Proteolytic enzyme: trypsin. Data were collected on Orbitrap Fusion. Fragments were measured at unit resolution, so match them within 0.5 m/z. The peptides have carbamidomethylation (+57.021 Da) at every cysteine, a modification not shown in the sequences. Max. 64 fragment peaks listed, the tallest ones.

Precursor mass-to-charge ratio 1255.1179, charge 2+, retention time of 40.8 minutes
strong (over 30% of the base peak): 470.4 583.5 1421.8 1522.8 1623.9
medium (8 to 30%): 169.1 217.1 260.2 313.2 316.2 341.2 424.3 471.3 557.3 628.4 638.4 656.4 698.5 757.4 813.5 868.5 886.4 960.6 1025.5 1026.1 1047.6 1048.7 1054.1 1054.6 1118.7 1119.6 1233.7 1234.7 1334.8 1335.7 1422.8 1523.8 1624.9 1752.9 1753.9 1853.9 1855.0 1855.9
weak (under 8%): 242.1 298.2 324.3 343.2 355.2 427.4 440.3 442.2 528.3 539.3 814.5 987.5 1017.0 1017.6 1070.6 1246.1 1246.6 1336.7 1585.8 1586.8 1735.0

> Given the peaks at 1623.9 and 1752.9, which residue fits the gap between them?
The gap amounts to 129.0; the matching residue is glutamate (E) at residue mass 129.0.

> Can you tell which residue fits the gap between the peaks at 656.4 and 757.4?
Taking the difference yields 101.0, in agreement with threonine (T), residue mass 101.0.

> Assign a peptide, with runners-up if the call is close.
1) SEVSGPVTETTSTDASFDDLPILK: confident, 99%

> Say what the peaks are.
470.4 y4
1623.9 y15
1421.8 y13
1522.8 y14
583.5 y5
1624.9 y15 isotope
1334.8 y12
1233.7 y11
1853.9 y17
1047.6 y9
1523.8 y14 isotope
1752.9 y16
1118.7 y10
1855.0 y17 isotope
656.4 b7
217.1 b2
1422.8 y13 isotope
1025.5 y19++
960.6 y8
471.3 y4 isotope
1234.7 y11 isotope
1335.7 y12 isotope
698.5 y6
260.2 y2
1753.9 y16 isotope
868.5 b9-H2O
757.4 b8
557.3 b6
638.4 b7-H2O
813.5 y7
628.4 a7
316.2 b3
886.4 b9
1054.1 y20++
1048.7 y9 isotope
1119.6 y10 isotope
539.3 b6-H2O
298.2 b3-H2O
442.2 b5-H2O
987.5 b10
355.2 y3-H2O
814.5 y7 isotope
1070.6 b11-H2O
1735.0 y16-H2O
1246.1 prec-H2O++

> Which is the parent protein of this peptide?
UbiD family decarboxylase (Nmar_0555, A9A238), residues 118 to 141.

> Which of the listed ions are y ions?
y2, y4, y5, y6, y7, y8, y9, y10, y11, y12, y13, y14, y15, y16, y17, y19 and y20.